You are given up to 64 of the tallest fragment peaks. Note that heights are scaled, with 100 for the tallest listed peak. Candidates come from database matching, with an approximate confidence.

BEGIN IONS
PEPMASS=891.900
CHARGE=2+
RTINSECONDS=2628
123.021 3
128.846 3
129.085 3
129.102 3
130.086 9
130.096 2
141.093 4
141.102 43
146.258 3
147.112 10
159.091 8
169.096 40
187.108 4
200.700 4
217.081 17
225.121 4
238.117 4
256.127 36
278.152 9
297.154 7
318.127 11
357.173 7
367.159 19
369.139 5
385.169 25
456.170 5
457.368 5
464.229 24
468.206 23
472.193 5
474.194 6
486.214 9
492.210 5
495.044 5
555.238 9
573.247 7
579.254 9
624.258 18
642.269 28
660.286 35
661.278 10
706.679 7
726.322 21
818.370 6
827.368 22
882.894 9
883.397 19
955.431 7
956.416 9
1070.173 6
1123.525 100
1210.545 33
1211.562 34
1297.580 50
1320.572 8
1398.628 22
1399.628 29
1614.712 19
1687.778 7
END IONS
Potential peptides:
#1 PASETSSPAQTFDWMK (prob. 0.99)
Elemental formula: C78H115N19O27S
Bonds covered: 13 of 15
Neutral mass: 1781.785 Da
Order not fixed by the main ion series: P1-A2, P8-A9
Annotation: 129.10 y1-18, 130.09 y1-17, 141.10 a2, 147.11 y1, 159.09 imm W, 169.10 b2, 217.08 internal SE, 238.12 b3-18, 256.13 b3, 278.15 y2, 297.15 internal PAQ, 318.13 internal WM, 357.17 a4, 367.16 b4-18, 385.17 b4, 464.23 y3, 468.21 b5-18, 486.21 b5, 492.21 internal QTFD, 555.24 b6-18, 573.25 b6, 579.25 y4, 642.27 b7-18, 660.29 b7, 726.32 y5, 827.37 y6, 882.89 p-18(2+), 883.40 p-17(2+), 955.43 y7, 956.42 b10, 1123.53 y9, 1210.55 y10, 1297.58 y11, 1398.63 y12, 1399.63 y12 isotope, 1614.71 y14

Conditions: Sample source (organism): Homo sapiens. MS2 fragmentation method: HCD.